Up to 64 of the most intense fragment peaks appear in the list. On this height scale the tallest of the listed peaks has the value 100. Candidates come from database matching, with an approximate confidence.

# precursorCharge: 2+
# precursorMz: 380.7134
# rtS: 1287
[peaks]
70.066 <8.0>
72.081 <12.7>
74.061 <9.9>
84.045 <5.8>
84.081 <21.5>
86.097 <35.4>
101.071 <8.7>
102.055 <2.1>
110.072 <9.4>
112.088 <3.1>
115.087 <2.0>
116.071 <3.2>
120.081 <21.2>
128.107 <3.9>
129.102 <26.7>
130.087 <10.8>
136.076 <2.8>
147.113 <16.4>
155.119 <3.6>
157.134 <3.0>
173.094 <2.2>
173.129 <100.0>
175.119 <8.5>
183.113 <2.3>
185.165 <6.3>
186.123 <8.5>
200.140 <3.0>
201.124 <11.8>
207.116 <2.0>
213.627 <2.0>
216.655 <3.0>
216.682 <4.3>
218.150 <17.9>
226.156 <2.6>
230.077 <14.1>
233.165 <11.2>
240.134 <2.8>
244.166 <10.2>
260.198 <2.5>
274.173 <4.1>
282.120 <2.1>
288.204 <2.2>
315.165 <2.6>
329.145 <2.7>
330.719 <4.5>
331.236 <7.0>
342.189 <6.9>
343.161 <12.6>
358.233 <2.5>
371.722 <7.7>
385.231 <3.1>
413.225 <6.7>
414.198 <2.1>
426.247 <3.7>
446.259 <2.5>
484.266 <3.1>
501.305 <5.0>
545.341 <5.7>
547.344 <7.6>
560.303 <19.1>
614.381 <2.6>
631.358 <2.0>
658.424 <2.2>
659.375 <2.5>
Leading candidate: TVNDIAK (secure)
Chemical formula: C32H57N9O12
Monoisotopic mass: 759.4127 Da
Explained intensity: 61%
Observed mass: 759.412 Da
Specificity: one end was not made by the enzyme
Marked peaks: 147.113 = y1, 218.150 = y2, 331.236 = y3, 446.259 = y4, 560.303 = y5, 659.375 = y6, 201.124 = b2, 315.165 = b3, 129.102 = y1-H2O, 130.087 = y1-NH3, 200.140 = y2-H2O, 183.113 = b2-H2O, 74.061 = a1, 173.129 = a2, 230.077 = internal ND, 329.145 = internal VND, 343.161 = internal NDI, 414.198 = internal NDIA, 72.081 = imm V, 84.081 = imm K-NH3, 86.097 = imm L/I

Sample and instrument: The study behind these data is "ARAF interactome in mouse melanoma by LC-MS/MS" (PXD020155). The specimen is from Mus musculus. Sample details: strain: NRAS-mutated mouse melanoma cells; material: cultured melanoma cells; medium: HAM F-12 with 10% fetal bovine serum; extract: anti-ARAF immunoprecipitation, on-bead tryptic digest. The protease used was trypsin. Measured on Q Exactive HF-X (HCD).